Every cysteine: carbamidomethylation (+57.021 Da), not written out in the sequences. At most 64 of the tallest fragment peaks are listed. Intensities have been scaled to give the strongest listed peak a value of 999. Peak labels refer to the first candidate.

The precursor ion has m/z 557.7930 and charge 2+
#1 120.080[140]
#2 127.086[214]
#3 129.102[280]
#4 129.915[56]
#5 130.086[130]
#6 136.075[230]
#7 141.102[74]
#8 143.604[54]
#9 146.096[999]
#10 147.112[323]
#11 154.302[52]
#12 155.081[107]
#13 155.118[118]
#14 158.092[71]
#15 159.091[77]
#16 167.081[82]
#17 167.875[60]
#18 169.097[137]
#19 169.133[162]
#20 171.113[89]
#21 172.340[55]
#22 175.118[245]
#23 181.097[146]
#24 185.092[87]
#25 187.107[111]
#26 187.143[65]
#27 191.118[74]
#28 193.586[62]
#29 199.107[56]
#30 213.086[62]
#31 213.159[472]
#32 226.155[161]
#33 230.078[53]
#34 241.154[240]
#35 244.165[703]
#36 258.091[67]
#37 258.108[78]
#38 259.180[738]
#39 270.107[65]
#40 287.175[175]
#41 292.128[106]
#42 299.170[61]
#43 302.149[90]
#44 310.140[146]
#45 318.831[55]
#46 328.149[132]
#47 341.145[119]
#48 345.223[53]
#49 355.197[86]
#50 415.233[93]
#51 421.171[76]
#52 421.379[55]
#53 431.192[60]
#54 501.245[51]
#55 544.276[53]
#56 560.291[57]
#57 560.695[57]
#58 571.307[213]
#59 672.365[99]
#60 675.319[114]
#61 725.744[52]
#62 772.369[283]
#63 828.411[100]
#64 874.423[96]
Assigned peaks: 147.112: y1 | 244.165: y2 | 571.307: y5 | 828.411: y7 | 287.175: b2 | 415.233: b3 | 544.276: b4 | 129.102: y1-18 | 130.086: y1-17 | 226.155: y2-18 | 355.197: y3-18 | 259.180: a2 | 310.140: internal-EPT-18 | 328.149: internal-EPT | 120.080: Imm-F
Shortlist: {"(+26)-IFQEPTEPK": 0.85}
Calculated mass: 1113.5706 Da; Error: +0.7 ppm; Bonds covered: 5 of 8; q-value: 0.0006; Source protein: Ribonucleoside-diphosphate reductase subunit M2 (RRM2, P31350); Location: 51-59; Order not fixed by the main ion series: I1-F2, P5-E7

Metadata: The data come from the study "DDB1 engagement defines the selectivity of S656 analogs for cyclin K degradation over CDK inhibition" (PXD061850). Derived from Homo sapiens. Sample details: strain: OCI-AML5; material: cells. Digest: trypsin. Acquired on Q Exactive HF with HCD.